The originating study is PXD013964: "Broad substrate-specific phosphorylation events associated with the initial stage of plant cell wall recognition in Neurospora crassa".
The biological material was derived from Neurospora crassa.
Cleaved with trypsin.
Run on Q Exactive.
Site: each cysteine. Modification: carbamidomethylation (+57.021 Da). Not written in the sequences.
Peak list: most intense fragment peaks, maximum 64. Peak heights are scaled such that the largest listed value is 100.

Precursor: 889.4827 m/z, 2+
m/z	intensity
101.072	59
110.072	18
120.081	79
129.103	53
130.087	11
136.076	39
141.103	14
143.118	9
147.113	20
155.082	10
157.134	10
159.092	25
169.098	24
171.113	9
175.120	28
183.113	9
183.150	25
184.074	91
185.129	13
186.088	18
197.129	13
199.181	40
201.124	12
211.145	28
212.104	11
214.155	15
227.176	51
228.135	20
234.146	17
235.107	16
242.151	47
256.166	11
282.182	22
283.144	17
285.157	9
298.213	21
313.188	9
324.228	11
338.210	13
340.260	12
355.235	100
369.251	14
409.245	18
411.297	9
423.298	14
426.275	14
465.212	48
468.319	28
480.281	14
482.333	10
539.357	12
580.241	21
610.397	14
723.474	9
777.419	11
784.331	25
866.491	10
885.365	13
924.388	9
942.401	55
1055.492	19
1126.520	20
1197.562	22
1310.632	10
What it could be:
1. LLQLLAALGTGFDCASK [99%]
Elemental formula: C79H132N20O24S | Monoisotopic mass: 1776.9444 Da | Error: +3.6 ppm | Intensity explained: 60% | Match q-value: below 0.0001 | Stretches of unproven order: G9-T10, G11-F12, C14-A15
What each peak is:
immonium Q 101.072
immonium F 120.081
y1-H2O+ 129.103
y1-NH3+ 130.087
int LG-CO 143.118
y1+ 147.113
int LA-CO 157.134
int LG 171.113
int LA 185.129
a2+ 199.181
int LQ-CO 214.155
b2+ 227.176
y2+ 234.146
int LQ 242.151
int LAA 256.166
int LLA 298.213
int AALG 313.188
b3-NH3+ 338.210
b3+ 355.235
int LLAA 369.251
int QLLA 426.275
y4+ 465.212
b4+ 468.319
y5+ 580.241
b7+ 723.474
y7+ 784.331
y9-H2O+ 924.388
y9+ 942.401
y10+ 1055.492
y11+ 1126.520
y12+ 1197.562
y13+ 1310.632